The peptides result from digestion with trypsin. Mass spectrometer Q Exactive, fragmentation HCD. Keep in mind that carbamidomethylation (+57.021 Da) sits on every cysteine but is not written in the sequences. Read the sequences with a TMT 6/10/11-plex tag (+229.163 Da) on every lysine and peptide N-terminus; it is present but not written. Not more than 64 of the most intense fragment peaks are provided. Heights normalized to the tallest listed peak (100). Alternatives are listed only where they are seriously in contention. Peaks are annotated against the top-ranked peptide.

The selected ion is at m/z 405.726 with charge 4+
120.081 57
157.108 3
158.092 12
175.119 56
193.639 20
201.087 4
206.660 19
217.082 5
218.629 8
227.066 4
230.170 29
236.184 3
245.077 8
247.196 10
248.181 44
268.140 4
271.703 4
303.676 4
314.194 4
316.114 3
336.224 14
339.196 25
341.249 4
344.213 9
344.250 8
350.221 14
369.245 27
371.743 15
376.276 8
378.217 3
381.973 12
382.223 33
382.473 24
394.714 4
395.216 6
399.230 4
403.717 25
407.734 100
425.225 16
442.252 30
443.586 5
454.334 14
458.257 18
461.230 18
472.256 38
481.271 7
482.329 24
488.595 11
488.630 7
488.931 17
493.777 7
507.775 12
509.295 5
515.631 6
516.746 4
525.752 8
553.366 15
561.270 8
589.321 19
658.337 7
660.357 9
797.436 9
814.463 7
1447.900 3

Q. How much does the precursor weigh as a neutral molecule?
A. It comes to 1618.875 Da, via (m/z − 1.00728) × 4.

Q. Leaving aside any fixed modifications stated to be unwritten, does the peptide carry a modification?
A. No, nothing to report.

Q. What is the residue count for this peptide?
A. Peptide length = 11 residues.

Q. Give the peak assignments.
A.
ion	m/z
y1 +R	175.119
y4++ +FQR	303.676
y5++ +A	339.196
y6++ +E	403.717
y7++ +D	461.230
y8++ +E	525.752
y9++ +A	561.270
b1++ +R	193.639
b4++ +LAE	350.221
b5 +D	814.463
b5++	407.734
b6++ +E	472.256
b7++ +A	507.775
y1-H2O	157.108
y1-NH3	158.092
y2-NH3	314.194
y3-NH3	442.252
y4-NH3	589.321
y5-NH3	660.357
y6-H2O++	394.714
y8-H2O++	516.746
b2-NH3	482.329
b3-NH3	553.366
b5-NH3	797.436
int. AE	201.087
int. ED-CO	217.082
int. ED-H2O	227.066
int. ED	245.077
int. AED	316.114
imm F	120.081
cleaved tag	230.170

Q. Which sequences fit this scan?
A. RLAEDEAFQRR [very high]